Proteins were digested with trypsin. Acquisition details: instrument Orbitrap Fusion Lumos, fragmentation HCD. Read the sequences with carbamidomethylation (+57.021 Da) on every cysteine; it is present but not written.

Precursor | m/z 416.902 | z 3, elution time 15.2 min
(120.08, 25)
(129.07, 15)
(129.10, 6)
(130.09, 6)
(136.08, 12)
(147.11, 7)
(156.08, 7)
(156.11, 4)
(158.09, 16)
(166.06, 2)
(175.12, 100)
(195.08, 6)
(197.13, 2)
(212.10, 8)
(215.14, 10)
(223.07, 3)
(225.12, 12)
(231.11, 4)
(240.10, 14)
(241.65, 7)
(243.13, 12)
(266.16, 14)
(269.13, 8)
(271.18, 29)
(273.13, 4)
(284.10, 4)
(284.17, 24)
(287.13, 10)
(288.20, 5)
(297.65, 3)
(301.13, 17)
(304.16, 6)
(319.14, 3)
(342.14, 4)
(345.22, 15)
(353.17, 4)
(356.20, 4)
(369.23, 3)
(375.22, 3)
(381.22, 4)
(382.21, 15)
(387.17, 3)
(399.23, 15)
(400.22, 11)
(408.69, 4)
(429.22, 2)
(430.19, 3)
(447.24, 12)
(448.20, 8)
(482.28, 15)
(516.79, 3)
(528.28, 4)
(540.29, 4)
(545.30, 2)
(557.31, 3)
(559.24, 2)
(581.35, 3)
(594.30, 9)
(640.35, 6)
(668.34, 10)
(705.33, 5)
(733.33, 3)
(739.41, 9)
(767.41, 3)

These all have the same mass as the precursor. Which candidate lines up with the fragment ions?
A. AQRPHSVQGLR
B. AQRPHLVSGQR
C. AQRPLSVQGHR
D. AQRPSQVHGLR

D, AQRPSQVHGLR. Matched b and y fragment ions: 4 for A, 3 for B, 2 for C and 10 for D.

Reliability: 0.99
Peak identities:
175.12  y(1)+
288.20  y(2)+
345.22  y(3)+
482.28  y(4)+
241.65  y(4)++
581.35  y(5)+
356.20  b(3)+
540.29  b(5)+
668.34  b(6)+
767.41  b(7)+
158.09  y(1)-NH3+
271.18  y(2)-NH3+
516.79  y(9)-NH3++
640.35  a(6)+
739.41  a(7)+